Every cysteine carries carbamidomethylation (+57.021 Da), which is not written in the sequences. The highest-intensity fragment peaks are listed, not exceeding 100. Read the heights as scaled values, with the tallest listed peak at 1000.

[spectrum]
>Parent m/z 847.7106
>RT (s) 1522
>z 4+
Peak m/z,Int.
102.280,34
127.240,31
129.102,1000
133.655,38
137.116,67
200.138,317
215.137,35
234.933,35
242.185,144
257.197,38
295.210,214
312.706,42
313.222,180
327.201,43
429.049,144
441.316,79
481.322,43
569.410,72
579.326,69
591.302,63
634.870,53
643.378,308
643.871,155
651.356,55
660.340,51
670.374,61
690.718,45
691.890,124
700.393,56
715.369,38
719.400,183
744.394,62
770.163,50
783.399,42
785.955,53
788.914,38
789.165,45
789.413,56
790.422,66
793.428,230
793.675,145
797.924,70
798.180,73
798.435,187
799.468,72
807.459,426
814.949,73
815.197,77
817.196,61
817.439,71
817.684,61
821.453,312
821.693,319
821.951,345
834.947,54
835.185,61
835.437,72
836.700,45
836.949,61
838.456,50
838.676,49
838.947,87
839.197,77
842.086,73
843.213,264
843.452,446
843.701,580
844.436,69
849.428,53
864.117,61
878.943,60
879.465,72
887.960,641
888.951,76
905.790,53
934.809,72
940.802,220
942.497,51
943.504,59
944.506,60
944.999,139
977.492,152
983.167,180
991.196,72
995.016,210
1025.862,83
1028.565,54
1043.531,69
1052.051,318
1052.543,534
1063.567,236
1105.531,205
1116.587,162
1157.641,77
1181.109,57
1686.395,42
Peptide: AKLKKTETQEKNTLPTKETIEQEKRSEIS
P(correct): 99%
Also possible: -
Mods: none
Elemental formula: C144H251N41O52
Calculated monoisotopic mass: 3386.8257 Da
Matched intensity: 50%
Protein: Thymosin beta-10 (TMSB10, P63313)
Protein positions: 16-44
Protein's organism: Homo sapiens
Order not fixed by the main ion series: A1-K2, T6-E10, P15-T16, K17-E18, T19-I20, E21-E23, R25-S29
Interpreted peaks:
200.14	b2
215.14	internal TL
242.19	internal KL
257.20	internal KK
295.21	b3-H2O
313.22	b3
327.20	internal PTK
441.32	b4
569.41	b5
579.33	b10²⁺
591.30	y5
634.87	b11-NH3²⁺
643.38	b11²⁺
660.34	y11²⁺
670.37	internal PTKETI
691.89	b12-NH3²⁺
700.39	b12²⁺
719.40	y6
744.39	y19³⁺
788.91	y13²⁺
789.41	y13²⁺ isotope
797.92	y27⁴⁺
798.18	y27⁴⁺ isotope
798.44	y27⁴⁺ 2nd isotope
807.46	b14²⁺
843.21	parent-H2O⁴⁺
843.45	parent-NH3⁴⁺
843.70	parent-NH3⁴⁺ isotope
878.94	y15-H2O²⁺
887.96	y15²⁺
944.51	y16²⁺
983.17	y25³⁺
995.02	y17²⁺
1025.86	y26³⁺
1043.53	y18-NH3²⁺
1052.05	y18²⁺
1063.57	y27³⁺
1105.53	y9
1157.64	b10

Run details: The sample was prepared from Homo sapiens. Fragmented using HCD.